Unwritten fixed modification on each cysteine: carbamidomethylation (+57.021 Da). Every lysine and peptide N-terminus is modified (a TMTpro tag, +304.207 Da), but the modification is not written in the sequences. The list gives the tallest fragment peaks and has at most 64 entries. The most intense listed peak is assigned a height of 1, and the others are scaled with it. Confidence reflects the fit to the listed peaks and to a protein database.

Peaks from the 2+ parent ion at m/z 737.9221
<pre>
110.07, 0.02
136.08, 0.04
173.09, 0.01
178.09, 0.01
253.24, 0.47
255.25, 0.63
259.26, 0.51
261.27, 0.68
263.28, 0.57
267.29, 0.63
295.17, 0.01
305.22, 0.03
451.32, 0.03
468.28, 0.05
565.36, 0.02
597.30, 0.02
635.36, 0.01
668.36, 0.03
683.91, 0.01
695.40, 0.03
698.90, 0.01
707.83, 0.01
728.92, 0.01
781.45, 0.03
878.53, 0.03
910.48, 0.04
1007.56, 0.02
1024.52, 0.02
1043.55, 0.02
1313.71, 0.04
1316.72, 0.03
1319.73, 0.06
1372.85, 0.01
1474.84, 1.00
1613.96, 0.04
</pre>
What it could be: {"YEALENK": "favoured, 80%"}
Interpreted peaks:
- immonium Y, 136.08
- y1, 451.32
- b1, 468.28
- y2, 565.36
- b3, 668.36
- p-H2O^2, 728.92
- b4, 781.45
- y5, 878.53
- b5, 910.48
- y6, 1007.56
- b6, 1024.52
- p, 1474.84

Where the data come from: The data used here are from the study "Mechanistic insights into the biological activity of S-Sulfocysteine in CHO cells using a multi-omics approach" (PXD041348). This sample is of Cricetulus griseus origin. Conditions of this sample: run type: fraction series; strain: CHO-K1 GS; material: cells; extract: tryptic peptides, high pH reversed-phase fraction; fraction: fraction 2. Peptides were generated by digestion with trypsin. The instrument was timsTOF Pro.